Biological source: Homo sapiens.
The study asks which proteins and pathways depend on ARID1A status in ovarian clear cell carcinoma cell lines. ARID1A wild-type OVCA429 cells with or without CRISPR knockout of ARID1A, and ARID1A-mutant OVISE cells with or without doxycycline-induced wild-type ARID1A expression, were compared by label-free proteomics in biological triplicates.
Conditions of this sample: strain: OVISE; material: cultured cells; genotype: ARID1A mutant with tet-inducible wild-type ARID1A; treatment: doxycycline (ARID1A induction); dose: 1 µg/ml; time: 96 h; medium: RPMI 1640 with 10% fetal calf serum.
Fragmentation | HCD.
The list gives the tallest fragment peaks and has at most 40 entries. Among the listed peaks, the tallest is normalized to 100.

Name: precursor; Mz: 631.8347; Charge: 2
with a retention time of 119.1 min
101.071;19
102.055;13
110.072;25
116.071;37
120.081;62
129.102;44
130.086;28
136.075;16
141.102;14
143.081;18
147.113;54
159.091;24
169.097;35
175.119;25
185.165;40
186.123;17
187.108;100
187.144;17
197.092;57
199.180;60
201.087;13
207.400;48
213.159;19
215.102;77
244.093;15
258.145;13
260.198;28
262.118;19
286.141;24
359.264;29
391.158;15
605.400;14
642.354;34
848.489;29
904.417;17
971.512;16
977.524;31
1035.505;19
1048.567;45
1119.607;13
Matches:
1) (ac)-TAAENEFVVLK, 99%
Calculated monoisotopic mass: 1261.6554 Da | Error: -0.5 ppm | Bond coverage: 8 of 10 | Neutral mass: 1261.655 Da
Assignments:
y1: 147.11
y2: 260.20
y3: 359.26
y5: 605.40
y7: 848.49
y8: 977.52
y9: 1048.57
y10: 1119.61
b2: 215.10
b3: 286.14
b8: 904.42
y1-H2O: 129.10
y1-NH3: 130.09
b2-H2O: 197.09
a1: 116.07
a2: 187.11
a3: 258.15
int(AA): 143.08
int(VL-CO): 185.17
int(AE): 201.09
int(VL): 213.16
int(EN): 244.09
int(NEF): 391.16
Imm-E: 102.06
Imm-F: 120.08